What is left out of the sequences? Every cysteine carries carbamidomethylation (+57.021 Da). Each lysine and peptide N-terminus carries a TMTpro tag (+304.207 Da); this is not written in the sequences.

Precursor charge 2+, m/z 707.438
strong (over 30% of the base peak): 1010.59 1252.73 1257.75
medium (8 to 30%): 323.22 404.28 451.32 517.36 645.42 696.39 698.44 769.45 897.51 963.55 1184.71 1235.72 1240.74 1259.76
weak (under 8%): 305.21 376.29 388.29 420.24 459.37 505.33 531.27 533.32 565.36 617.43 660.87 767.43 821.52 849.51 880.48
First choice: VLQGFNK 98%
Organism: Homo sapiens; Measured neutral mass: 1412.861 Da; Residues the ladder does not order: G4-F5
Annotated peaks: 451.32 -> y1 +K, 565.36 -> y2 +N, 769.45 -> y4 +GF, 897.51 -> y5 +Q, 1010.59 -> y6 +L, 404.28 -> b1 +V, 517.36 -> b2 +L, 645.42 -> b3 +Q, 849.51 -> b5 +GF, 963.55 -> b6 +N, 880.48 -> y5-NH3, 376.29 -> a1, 617.43 -> a3, 821.52 -> a5, 698.44 -> precursor-H2O++, 305.21 -> whole tag

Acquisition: The sample derives from Homo sapiens. Sample conditions: run type: fraction series; extract: whole proteome (no phospho-enrichment); tmt channels: vehicle (DMSO) or ALK inhibitor (AL1), monoculture or coculture with fibroblasts, 4 replicates each; fraction: 03. Proteolysis was carried out with trypsin. Source instrument: Q Exactive.